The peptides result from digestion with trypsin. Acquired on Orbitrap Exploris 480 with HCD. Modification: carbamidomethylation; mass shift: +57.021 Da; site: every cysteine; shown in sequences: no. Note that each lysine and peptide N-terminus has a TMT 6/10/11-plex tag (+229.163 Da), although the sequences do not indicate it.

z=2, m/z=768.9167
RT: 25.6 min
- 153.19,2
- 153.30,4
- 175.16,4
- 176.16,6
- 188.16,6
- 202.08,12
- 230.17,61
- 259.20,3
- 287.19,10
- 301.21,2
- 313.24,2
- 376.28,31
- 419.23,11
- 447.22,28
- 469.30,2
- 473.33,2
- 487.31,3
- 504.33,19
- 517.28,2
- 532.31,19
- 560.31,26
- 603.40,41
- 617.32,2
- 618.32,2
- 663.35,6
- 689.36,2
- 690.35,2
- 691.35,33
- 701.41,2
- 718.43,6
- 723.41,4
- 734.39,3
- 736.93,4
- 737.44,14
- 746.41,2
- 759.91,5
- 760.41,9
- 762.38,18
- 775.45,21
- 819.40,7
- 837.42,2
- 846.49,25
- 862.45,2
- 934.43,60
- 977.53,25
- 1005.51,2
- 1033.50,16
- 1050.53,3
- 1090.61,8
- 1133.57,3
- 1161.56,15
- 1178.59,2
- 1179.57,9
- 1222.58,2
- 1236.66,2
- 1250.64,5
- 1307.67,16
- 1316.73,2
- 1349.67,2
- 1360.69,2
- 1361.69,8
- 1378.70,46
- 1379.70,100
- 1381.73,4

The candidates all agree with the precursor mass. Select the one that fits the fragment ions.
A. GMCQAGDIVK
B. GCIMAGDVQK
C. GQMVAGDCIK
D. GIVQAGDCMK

Chosen: B (GCIMAGDVQK).

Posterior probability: 99%
Peak labels:
230.17,whole tag
259.20,a1
287.19,b1
376.28,y1
419.23,a2
447.22,b2
487.31,y2-17
504.33,y2
532.31,a3
560.31,b3
603.40,y3
663.35,a4
691.35,b4
701.41,y4-17
718.43,y4
734.39,a5
759.91,precursor-18^2
760.41,precursor-17^2
762.38,b5
775.45,y5
819.40,b6
846.49,y6
934.43,b7
977.53,y7
1005.51,a8
1033.50,b8
1090.61,y8
1133.57,a9
1161.56,b9
1250.64,y9